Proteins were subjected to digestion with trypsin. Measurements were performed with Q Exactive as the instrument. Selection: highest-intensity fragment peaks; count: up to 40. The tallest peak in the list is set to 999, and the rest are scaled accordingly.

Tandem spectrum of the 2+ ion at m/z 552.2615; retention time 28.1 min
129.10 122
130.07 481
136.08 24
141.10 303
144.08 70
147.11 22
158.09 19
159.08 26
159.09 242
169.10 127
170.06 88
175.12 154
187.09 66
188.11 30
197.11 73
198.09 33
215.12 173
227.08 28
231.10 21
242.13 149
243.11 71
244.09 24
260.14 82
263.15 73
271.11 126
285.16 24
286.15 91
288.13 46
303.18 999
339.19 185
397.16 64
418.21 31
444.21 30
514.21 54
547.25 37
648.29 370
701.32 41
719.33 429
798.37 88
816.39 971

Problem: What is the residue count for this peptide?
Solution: It contains 9 residues.

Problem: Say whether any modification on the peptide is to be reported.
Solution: No, none to report.

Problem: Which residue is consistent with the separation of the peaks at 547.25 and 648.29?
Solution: A difference of 101.04 is observed; it matches threonine (T), residue mass 101.05.

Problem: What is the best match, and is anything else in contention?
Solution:
  WTPATEDQR (prob. 99%)

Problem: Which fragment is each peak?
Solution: 141.10: int(PA-28) | 158.09: y1-17 | 159.09: imm. W | 169.10: int(PA) | 175.12: y1 | 231.10: int(TE) | 244.09: int(DQ) | 260.14: a2 | 286.15: y2-17 | 288.13: b2 | 303.18: y2 | 418.21: y3 | 514.21: int(PATED) | 547.25: y4 | 648.29: y5 | 701.32: y6-18 | 719.33: y6 | 798.37: y7-18 | 816.39: y7

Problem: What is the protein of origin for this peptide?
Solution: NAD nucleotidase (nadN, A0AAE6ISJ6, Treponema phagedenis), residues 333 to 341.

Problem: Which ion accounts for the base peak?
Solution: The peak at m/z 303.18 is y2: the last 2 residues (QR), charge 1+.

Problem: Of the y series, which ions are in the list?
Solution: y1, y2, y3, y4, y5, y6 and y7.

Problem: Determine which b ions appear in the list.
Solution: b2.